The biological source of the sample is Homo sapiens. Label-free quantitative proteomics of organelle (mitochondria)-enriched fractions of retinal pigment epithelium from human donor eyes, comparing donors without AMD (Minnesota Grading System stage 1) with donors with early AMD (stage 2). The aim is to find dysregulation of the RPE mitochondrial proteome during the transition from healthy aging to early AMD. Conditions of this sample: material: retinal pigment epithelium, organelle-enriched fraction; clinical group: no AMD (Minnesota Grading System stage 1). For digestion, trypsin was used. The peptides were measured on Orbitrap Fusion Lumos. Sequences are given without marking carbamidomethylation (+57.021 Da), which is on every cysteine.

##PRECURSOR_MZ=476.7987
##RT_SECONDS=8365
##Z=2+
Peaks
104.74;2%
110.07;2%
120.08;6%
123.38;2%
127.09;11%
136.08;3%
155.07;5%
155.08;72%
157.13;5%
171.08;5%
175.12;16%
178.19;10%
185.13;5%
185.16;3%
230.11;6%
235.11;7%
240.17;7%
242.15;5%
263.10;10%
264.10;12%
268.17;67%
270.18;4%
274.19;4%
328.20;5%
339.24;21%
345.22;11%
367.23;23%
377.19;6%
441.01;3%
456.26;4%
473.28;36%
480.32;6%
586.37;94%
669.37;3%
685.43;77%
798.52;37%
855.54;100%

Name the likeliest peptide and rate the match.
PGLVIQAVR, 99%

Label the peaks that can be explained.
127.09: a2, 155.08: b2, 175.12: y1, 240.17: a3, 242.15: internal-IQ, 268.17: b3, 270.18: internal-GLV, 274.19: y2, 328.20: y3-17, 339.24: a4, 345.22: y3, 367.23: b4, 456.26: y4-17, 473.28: y4, 480.32: b5, 586.37: y5, 685.43: y6, 798.52: y7, 855.54: y8